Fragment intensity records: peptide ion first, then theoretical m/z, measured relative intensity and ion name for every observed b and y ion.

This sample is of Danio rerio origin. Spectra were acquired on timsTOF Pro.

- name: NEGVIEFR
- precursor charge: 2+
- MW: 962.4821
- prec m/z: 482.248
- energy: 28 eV
244.093 ... 25.5 b2
301.114 ... 59.0 b3
322.187 ... 54.1 y2
400.183 ... 23.0 b4
451.230 ... 43.5 y3
564.314 ... 75.8 y4
663.382 ... 32.9 y5
720.404 ... 100.0 y6
849.446 ... 28.6 y7

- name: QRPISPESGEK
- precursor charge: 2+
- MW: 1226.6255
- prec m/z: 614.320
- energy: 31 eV
276.155 ... 59.2 y2
285.167 ... 54.0 b2
333.177 ... 57.9 y3
420.209 ... 69.7 y4
495.304 ... 26.3 b4
549.251 ... 55.3 y5
582.336 ... 60.5 b5
646.304 ... 31.6 y6
679.389 ... 55.3 b6
733.336 ... 52.6 y7
808.431 ... 100.0 b7
846.420 ... 65.8 y8
895.463 ... 14.5 b8
943.473 ... 42.1 y9
952.485 ... 38.2 b9
1081.527 ... 88.1 b10
1099.574 ... 48.7 y10

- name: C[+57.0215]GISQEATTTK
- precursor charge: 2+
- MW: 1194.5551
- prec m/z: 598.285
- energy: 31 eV
218.059 ... 62.2 b2
248.160 ... 76.6 y2
331.143 ... 100.0 b3
349.208 ... 74.8 y3
418.175 ... 68.5 b4
450.256 ... 36.0 y4
521.293 ... 90.1 y5
546.234 ... 34.2 b5
650.336 ... 61.3 y6
675.277 ... 8.1 b6
746.314 ... 10.8 b7
778.394 ... 21.6 y7
847.361 ... 38.7 b8
865.426 ... 66.7 y8
978.510 ... 46.9 y9
1035.532 ... 9.0 y10

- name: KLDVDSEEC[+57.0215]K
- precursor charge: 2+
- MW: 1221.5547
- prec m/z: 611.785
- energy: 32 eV
242.186 ... 39.5 b2
307.143 ... 100.0 y2
357.213 ... 33.3 b3
436.186 ... 31.3 y3
456.282 ... 8.2 b4
565.229 ... 32.0 y4
571.309 ... 13.6 b5
652.261 ... 21.1 y5
658.341 ... 18.4 b6
767.288 ... 36.7 y6
787.383 ... 45.6 b7
866.356 ... 42.2 y7
916.426 ... 46.9 b8
981.383 ... 41.5 y8
1076.456 ... 7.5 b9
1094.467 ... 18.4 y9

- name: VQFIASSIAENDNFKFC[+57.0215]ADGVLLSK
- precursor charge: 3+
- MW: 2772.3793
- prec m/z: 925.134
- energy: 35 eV
228.134 ... 22.7 b2
347.229 ... 40.3 y3
375.203 ... 63.9 b3
488.287 ... 70.6 b4
559.324 ... 21.0 b5
616.403 ... 26.9 y6
619.334 ... 35.3 y11++
646.356 ... 41.2 b6
692.868 ... 20.2 y12++
731.430 ... 100.0 y7
733.388 ... 15.1 b7
749.890 ... 7.6 y13++
802.467 ... 18.5 y8
807.403 ... 31.9 y14++
832.918 ... 24.4 b15++
846.472 ... 25.2 b8
864.425 ... 40.3 y15++
906.452 ... 16.0 b16++
917.509 ... 18.5 b9
928.946 ... 62.2 y16++
962.498 ... 15.1 y9
964.465 ... 32.8 y17++
986.467 ... 10.9 b17++
1021.007 ... 22.7 y18++
1021.986 ... 31.9 b18++
1064.523 ... 25.2 y19++
1108.010 ... 21.9 b20++
1108.039 ... 37.0 y20++
1109.566 ... 16.0 y10
1143.557 ... 31.1 y21++
1200.099 ... 50.4 y22++
1237.661 ... 21.9 y11
1273.633 ... 17.7 y23++
1275.622 ... 45.4 b12
1337.663 ... 37.8 y24++

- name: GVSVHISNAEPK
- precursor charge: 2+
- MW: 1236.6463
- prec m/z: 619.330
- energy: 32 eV
244.129 ... 24.4 b3
244.166 ... 92.9 y2
343.198 ... 23.4 b4
373.208 ... 31.5 y3
444.245 ... 23.0 y4
480.257 ... 92.5 b5
558.288 ... 24.7 y5
593.341 ... 100.0 b6
645.320 ... 95.9 y6
680.373 ... 14.6 b7
758.404 ... 74.9 y7
794.416 ... 26.8 b8
865.453 ... 4.4 b9
895.463 ... 40.3 y8
994.495 ... 70.2 b10
994.532 ... 19.7 y9
1081.564 ... 6.4 y10

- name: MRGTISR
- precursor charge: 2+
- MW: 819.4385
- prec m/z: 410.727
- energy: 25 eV
262.151 ... 34.4 y2
288.149 ... 9.2 b2
375.235 ... 26.0 y3
446.218 ... 42.7 b4
476.283 ... 26.7 y4
533.304 ... 100.0 y5
559.302 ... 19.8 b5
646.334 ... 37.4 b6
689.405 ... 48.9 y6

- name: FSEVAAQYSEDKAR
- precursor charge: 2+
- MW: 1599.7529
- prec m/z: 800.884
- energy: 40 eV
235.108 ... 18.9 b2
246.156 ... 10.9 y2
364.150 ... 100.0 b3
374.251 ... 60.0 y3
463.219 ... 48.7 b4
489.278 ... 36.0 y4
534.256 ... 41.8 b5
605.293 ... 25.1 b6
618.321 ... 20.4 y5
705.353 ... 59.3 y6
733.352 ... 16.0 b7
868.416 ... 54.5 y7
896.415 ... 7.3 b8
983.447 ... 3.6 b9
996.474 ... 17.5 y8
1067.512 ... 22.9 y9
1138.549 ... 8.7 y10
1227.516 ... 3.3 b11
1237.617 ... 17.8 y11
1366.660 ... 9.8 y12

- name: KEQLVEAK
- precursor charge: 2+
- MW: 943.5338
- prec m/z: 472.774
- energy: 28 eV
218.150 ... 66.2 y2
258.145 ... 13.2 b2
347.193 ... 64.7 y3
386.203 ... 50.0 b3
446.261 ... 52.9 y4
499.287 ... 79.4 b4
559.345 ... 86.8 y5
598.356 ... 82.4 b5
687.404 ... 50.0 y6
727.398 ... 58.8 b6
798.436 ... 52.9 b7
816.446 ... 100.0 y7

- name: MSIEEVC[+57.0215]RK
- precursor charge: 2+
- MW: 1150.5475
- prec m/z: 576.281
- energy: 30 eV
219.080 ... 10.0 b2
303.214 ... 9.2 y2
332.164 ... 10.2 b3
461.206 ... 16.9 b4
463.245 ... 32.7 y3
562.313 ... 29.9 y4
590.249 ... 13.5 b5
691.356 ... 46.0 y5
820.398 ... 100.0 y6
933.482 ... 11.8 y7
1005.449 ... 5.4 b8
1020.514 ... 19.7 y8

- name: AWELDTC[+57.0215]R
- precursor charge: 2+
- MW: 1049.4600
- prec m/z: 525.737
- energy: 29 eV
258.124 ... 20.3 b2
335.150 ... 2.7 y2
387.166 ... 12.5 b3
436.197 ... 65.0 y3
551.224 ... 39.0 y4
664.308 ... 100.0 y5
793.351 ... 82.8 y6
979.430 ... 4.5 y7

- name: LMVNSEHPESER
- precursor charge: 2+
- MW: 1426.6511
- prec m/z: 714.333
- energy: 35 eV
245.132 ... 27.1 b2
344.200 ... 87.2 b3
458.243 ... 84.3 b4
520.236 ... 51.4 y4
545.275 ... 27.1 b5
617.289 ... 100.0 y5
674.318 ... 54.3 b6
754.348 ... 72.9 y6
811.377 ... 67.1 b7
883.390 ... 17.1 y7
970.422 ... 71.4 y8
1084.465 ... 32.9 y9
1183.534 ... 55.7 y10